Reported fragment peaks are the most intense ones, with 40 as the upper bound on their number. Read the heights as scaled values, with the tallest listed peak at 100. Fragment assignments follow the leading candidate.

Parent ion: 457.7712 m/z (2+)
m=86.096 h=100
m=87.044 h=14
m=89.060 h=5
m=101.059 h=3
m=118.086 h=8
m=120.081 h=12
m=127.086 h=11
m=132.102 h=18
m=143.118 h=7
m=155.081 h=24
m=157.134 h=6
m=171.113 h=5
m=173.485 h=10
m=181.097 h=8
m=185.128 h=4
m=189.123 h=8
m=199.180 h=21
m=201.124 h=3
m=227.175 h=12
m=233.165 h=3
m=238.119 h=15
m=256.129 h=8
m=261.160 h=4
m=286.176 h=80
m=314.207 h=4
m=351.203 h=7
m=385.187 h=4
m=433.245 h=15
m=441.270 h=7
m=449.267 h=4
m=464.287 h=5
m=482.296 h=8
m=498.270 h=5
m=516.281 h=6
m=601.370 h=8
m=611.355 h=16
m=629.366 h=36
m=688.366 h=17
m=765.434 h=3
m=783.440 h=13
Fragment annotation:
86.096: imm L/I
120.081: imm F
127.086: internal GP-CO
132.102: y1
155.081: internal GP
171.113: y2-H2O
189.123: y2
199.180: a2
227.175: b2
238.119: internal GPT-H2O
256.129: internal GPT
286.176: y3
433.245: y4
464.287: b5-H2O
482.296: b5
516.281: y5-H2O
601.370: a6
611.355: b6-H2O
629.366: b6
688.366: y7
765.434: b8-H2O
783.440: b8
Top hit: LLGPTFPGL, probability 98%
Elemental formula: C45H71N9O11 | Calculated monoisotopic mass: 913.5273 Da | Mass error: +0.6 ppm | Share of listed intensity explained: 81% | Bonds covered: 5 of 8 | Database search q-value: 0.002 | Stretches of unproven order: G3-T5

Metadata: The sample was obtained from Homo sapiens. The sample: run type: fraction series; strain: SK-N-MC expressing HLA-A*02:01; material: cells; health: Ewing sarcoma; treatment: interferon gamma; dose: 100 IU/mL; time: 24 h; extract: HLA class I peptides (bb7.2 immunoprecipitation); fraction: 2. Digestion enzyme: none used. Data were collected with HCD fragmentation on Orbitrap Fusion.